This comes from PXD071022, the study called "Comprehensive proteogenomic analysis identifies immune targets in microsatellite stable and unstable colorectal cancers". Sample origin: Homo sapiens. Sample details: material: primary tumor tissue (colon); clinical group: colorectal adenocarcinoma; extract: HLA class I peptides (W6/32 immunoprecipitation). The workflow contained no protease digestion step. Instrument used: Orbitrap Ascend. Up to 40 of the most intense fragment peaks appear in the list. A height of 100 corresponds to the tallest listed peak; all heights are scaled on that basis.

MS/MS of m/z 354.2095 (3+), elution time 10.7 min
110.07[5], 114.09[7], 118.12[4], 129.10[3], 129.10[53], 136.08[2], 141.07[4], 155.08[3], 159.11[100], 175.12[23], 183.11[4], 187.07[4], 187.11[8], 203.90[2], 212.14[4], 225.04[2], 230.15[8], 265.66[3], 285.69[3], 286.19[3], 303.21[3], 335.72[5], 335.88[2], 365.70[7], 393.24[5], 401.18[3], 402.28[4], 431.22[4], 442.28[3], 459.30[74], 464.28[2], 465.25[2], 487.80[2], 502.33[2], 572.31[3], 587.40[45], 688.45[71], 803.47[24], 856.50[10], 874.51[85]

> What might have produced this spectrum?
SVADTKGVKR
Chance of being right: 99%
Other possibilities: none close

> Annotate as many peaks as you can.
a2 = 159.11, y8 = 874.51, y4 = 459.30, y6 = 688.45, y5 = 587.40, y7 = 803.47, y1 = 175.12, y8-18 = 856.50, b2 = 187.11, a3 = 230.15, y6-18^2+ = 335.72, y7-18^2+ = 393.24, AD internal = 187.07, y3 = 402.28, y2-17 = 286.19, y4-17 = 442.28, y5-17^2+ = 285.69, y2 = 303.21

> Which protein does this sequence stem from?
Low-density lipoprotein receptor (LDLR, P01130), residues 499 to 508.

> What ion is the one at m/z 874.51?
The m/z 874.51 peak is y8, meaning the last 8 residues (ADTKGVKR), charge 1+.